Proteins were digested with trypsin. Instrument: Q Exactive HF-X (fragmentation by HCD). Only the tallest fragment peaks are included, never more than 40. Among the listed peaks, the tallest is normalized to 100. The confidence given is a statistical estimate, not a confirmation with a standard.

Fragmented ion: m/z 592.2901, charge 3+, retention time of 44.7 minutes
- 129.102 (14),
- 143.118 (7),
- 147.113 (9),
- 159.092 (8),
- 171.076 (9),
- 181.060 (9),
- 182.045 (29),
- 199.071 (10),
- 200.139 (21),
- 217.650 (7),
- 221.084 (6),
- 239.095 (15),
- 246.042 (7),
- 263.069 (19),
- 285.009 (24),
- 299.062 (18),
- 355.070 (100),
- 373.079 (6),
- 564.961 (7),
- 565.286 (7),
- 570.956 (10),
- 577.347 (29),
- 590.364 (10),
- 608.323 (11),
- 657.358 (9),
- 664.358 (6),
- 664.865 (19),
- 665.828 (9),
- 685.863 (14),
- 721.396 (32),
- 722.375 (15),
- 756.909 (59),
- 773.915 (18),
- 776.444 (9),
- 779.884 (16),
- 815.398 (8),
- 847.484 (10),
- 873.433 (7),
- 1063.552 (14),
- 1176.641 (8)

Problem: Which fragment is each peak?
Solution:
ion	m/z
y1	147.113
y5	590.364
y6	776.444
y7	847.484
y9	1063.552
y10	1176.641
y11 2+	657.358
y12 2+	685.863
y14 2+	756.909
b2	263.069
y1-H2O	129.102
b2-CH4SO	199.071
precursor-CH4SO 3+	570.956
imm W	159.092

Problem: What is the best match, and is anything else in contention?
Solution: DM(+15.99)AAGHLSEAWSRVTK
Probability: 0.99